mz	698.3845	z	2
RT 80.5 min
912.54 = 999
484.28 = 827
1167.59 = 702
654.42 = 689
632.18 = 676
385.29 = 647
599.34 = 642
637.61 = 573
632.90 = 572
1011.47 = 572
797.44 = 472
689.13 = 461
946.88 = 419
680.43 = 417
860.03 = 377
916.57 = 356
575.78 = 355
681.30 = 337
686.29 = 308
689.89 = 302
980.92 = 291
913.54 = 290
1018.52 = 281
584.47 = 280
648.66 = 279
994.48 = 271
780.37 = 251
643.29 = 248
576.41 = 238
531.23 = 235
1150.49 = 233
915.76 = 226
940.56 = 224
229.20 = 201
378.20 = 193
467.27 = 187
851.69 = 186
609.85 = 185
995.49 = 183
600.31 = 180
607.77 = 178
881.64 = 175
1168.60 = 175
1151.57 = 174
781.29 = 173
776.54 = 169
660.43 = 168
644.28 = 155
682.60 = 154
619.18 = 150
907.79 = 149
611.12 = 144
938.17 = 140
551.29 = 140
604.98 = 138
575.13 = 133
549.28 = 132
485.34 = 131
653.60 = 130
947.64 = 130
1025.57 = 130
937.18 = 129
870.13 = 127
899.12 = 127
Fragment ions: 229.20 = y2, 385.29 = y3, 467.27 = b5-NH3 or y4-NH3, 484.28 = b5 or y4, 584.47 = b11(2+), 599.34 = y5 or b6, 632.90 = b12(2+), 689.13 = precursor-H2O(2+), 780.37 = b8-NH3, 797.44 = y7 or b8, 912.54 = y8, 913.54 = y8+i, 994.48 = b10-NH3, 995.49 = b10-NH3+i, 1011.47 = b10, 1025.57 = y9, 1167.59 = b11, 1168.60 = b11+i
Hits:
1. ANANIDVVDVRPL 0.99
Chemical formula: C60H102N18O20
Explained intensity: 42%
Backbone bonds with an ion: 5 of 12
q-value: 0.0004
Taxon: Homo sapiens
Residues the ladder does not order: A1-N4, D6-V10

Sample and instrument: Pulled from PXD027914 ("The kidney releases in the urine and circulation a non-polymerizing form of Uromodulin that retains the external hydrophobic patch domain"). This sample is of Homo sapiens origin. Recorded for this sample: method: Orbitrap Fusion Lumos, chymotrypsin digest, CID. Cleaved with chymotrypsin. Fragmentation type: CID. Low-resolution MS/MS; allow 0.5 m/z on fragment masses.